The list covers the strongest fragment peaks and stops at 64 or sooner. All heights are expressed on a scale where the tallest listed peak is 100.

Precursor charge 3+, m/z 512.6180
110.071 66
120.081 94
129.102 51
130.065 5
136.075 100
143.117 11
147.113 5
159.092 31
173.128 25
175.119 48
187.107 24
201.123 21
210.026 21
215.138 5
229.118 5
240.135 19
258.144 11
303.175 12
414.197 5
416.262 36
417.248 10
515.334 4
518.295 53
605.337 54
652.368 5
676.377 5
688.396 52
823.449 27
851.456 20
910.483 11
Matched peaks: y1 +R = 175.119, y3 +IE = 417.248, y4 +T = 518.295, y6 +GL = 688.396, y7 +Y = 851.456, b2 +VS = 187.107, b3 +A = 258.144, b3-H2O = 240.135, internal IS-CO = 173.128, internal IS = 201.123, internal LT = 215.138, immonium Y = 136.075
Likeliest peptide: VSAVISQYGLTIER [0.99]
Modified residues: none
Chemical formula: C68H114N18O22
Calculated monoisotopic mass: 1534.8355 Da
Matched intensity: 46%
Bond coverage: 7 of 13
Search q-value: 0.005
Source protein: Phosphoserine phosphatase (serB, Q88DB8)
Precursor neutral mass: 1534.832 Da

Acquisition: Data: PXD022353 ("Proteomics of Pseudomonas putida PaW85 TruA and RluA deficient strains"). Species sampled: Pseudomonas putida KT2440. Recorded for this sample: strain: PaW85 (KT2440 isogenic); material: whole cells; genotype: truA deletion; medium: M9 glucose + casamino acids; time: mid-log phase. Proteins were digested with trypsin. MS instrument: LTQ Orbitrap XL.